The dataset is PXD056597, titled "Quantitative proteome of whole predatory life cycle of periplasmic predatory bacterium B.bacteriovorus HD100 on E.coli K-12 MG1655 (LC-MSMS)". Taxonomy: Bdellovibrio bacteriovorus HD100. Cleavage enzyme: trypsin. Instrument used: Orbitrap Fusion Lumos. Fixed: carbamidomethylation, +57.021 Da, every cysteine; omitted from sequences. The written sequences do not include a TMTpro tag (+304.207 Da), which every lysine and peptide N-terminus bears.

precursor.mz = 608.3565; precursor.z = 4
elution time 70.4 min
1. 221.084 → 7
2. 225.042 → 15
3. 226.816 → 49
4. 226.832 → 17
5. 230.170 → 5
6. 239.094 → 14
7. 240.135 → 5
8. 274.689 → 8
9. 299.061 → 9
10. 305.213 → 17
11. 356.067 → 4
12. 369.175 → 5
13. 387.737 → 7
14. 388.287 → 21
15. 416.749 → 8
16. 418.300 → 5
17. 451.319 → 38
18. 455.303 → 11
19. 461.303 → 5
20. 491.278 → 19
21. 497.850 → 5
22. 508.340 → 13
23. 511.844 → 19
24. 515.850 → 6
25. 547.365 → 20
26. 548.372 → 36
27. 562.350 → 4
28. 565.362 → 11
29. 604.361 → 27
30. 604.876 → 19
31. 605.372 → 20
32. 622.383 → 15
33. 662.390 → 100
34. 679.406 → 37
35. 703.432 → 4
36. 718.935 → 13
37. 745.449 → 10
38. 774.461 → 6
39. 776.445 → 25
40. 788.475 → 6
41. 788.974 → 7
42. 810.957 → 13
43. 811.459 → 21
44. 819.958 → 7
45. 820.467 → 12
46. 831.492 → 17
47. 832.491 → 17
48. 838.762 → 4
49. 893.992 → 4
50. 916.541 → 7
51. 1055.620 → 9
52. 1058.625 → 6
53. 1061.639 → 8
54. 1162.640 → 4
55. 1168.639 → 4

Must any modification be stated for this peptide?
Negative.

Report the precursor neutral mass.
The neutral mass is 2429.397 Da, from (m/z − 1.00728) × 4.

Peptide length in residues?
15 residues in total.

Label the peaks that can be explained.
451.32 y1 +K
565.36 y2 +N
622.38 y3 +G
679.41 y4 +G
455.30 b3^2+ +KAT
511.84 b4^2+ +L
547.37 b5^2+ +A
604.88 b6^2+ +D
662.39 b7^2+ +D
718.94 b8^2+ +I
776.45 b9^2+ +D
819.96 b10^2+ +S
810.96 b10-H2O^2+
305.21 intact tag
811.46 b10-H2O^2+ iso1
820.47 b10^2+ iso1

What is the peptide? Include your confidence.
KATLADDIDSLGGNK
Confidence: very strong, 99%

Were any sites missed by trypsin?
1, C-terminal to K1.

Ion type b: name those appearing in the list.
b3, b4, b5, b6, b7, b8, b9 and b10.